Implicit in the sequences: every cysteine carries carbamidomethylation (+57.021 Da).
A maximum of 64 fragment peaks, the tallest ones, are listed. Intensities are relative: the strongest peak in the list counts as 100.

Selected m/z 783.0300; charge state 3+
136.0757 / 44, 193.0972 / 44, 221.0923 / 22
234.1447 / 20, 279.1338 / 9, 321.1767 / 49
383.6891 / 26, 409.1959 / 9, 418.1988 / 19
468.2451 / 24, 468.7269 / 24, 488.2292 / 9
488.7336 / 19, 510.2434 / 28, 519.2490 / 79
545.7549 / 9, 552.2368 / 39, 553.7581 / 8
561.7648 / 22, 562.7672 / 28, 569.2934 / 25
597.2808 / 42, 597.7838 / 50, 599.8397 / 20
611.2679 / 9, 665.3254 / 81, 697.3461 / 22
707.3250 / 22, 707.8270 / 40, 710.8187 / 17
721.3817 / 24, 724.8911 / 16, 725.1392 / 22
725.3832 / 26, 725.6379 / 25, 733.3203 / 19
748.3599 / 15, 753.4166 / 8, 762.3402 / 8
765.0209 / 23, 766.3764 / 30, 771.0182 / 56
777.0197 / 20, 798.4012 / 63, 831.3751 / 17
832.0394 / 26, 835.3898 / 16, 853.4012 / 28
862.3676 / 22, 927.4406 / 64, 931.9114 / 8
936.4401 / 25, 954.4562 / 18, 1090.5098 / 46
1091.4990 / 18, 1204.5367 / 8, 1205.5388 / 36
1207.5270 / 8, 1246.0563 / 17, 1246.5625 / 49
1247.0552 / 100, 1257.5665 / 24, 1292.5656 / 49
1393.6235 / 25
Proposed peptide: HGDEIITSTTSN[Deamidated]YETQTFSSK, moderate, 75%; alternatively HGDEIITSTTSNYETQTFSSK picked at isotope +1, very weak, 15%
The 1 Da shift has two readings: isotope or deamidation.
Protein: Pre-mRNA-processing-splicing factor 8 (PRPF8, Q6P2Q9)
Position in protein: 2050-2070
Fragment matches for the leading candidate: Imm-Y = 136.0757, y2+ = 234.1447, y3+ = 321.1767, b7++ = 383.6891, b8-H2O++ = 418.1988, y4+ = 468.2451, b9-H2O++ = 468.7269, b10-H2O++ = 519.2490, y9++ = 545.7549, b5+ = 552.2368, b11-H2O++ = 562.7672, y5+ = 569.2934, b6+ = 665.3254, y6+ = 697.3461, b13++ = 710.8187, b7-H2O+ = 748.3599, b7+ = 766.3764, precursor-H2O+++ = 777.0197, y7+ = 798.4012, b8-H2O+ = 835.3898, b8+ = 853.4012, y8+ = 927.4406, b17-NH3++ = 931.9114, b9-H2O+ = 936.4401, b9+ = 954.4562, y9+ = 1090.5098, y10+ = 1205.5388, b12+ = 1257.5665, y11+ = 1292.5656, y12+ = 1393.6235

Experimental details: Sample: Homo sapiens. Peptides were produced with trypsin as the protease. The experiment used HCD for fragmentation.